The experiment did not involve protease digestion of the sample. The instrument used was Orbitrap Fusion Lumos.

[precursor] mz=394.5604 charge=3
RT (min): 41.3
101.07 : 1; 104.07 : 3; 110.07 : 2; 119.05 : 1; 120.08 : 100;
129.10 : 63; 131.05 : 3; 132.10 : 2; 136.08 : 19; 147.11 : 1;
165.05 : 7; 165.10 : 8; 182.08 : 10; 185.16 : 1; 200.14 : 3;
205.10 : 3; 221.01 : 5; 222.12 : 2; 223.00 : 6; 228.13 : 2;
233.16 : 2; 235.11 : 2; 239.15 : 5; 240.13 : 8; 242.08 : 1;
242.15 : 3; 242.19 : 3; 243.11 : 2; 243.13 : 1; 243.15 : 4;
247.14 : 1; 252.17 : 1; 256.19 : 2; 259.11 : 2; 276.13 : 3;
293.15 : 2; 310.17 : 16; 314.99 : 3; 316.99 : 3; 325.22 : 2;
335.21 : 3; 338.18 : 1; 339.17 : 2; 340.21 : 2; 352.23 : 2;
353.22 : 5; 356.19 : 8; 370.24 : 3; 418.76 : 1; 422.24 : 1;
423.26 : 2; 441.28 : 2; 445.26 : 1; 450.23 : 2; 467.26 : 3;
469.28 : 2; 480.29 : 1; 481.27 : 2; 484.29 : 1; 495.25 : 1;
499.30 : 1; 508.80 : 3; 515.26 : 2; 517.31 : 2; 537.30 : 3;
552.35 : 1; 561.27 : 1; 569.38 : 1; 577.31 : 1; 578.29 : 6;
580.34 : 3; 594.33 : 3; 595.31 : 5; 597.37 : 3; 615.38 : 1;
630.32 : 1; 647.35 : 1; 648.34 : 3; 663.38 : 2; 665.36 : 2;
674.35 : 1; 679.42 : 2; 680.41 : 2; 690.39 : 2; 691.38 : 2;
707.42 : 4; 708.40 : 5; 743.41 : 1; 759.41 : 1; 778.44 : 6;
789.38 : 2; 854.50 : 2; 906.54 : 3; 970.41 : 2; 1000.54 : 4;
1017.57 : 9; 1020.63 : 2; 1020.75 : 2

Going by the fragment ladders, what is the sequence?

The precursor at m/z 394.5604 with charge 3+ has a neutral mass of 1180.659 Da.

y series from the C-terminal end, starting value H2O + H+ (19.018):
y1 182.08: +163.06 = Y
y2 310.17: +128.09 = K
y3 423.26: +113.09 = L/I
y4 537.30: +114.04 = N
y5 665.36: +128.06 = Q
y6 778.44: +113.08 = L/I
y7 906.54: +128.10 = K
Beyond the last y ion, up to the whole peptide (MH+): 275.13 = a gap that may be F + Q, or K + M(+15.99) (this step gives no order)

b series read N-terminus first; origin at a proton (1.007):
b2 276.13: +275.12 = a gap that may be F + Q, or K + M(+15.99) (this step gives no order)
b4 517.31: +241.18 = a gap that may be K + L/I (this step gives no order)
b6 759.41: +242.10 = a gap that may be N + Q (this step gives no order)
The last b ion falls 404.25 short of MH+ minus water, which corresponds to a gap that this step does not resolve

What the steps support is (275.12 Da)KLQNLKY; they leave the rest open. L stands for leucine or isoleucine, which have the same mass.

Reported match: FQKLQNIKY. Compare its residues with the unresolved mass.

275.12 Da is FQ, whose residues add up to 275.127.
Peptide mass: 1180.660 Da (calculated).

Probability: 0.99
Explained peaks: 182.08 y1 | 310.17 y2 | 423.26 y3 | 537.30 y4 | 665.36 y5 | 778.44 y6 | 906.54 y7 | 276.13 b2 | 517.31 b4 | 759.41 b6 | 293.15 y2-17 | 648.34 y5-17 | 445.26 y7-17^2+ | 1017.57 y8-17 | 259.11 b2-17 | 499.30 b4-18 | 200.14 int NI-28 | 228.13 int NI | 242.15 int LQ | 242.19 int KL | 243.11 int QN | 356.19 int LQN | 370.24 int QKL | 469.28 int LQNI | 484.29 int KLQN | 101.07 Q immonium | 120.08 F immonium | 136.08 Y immonium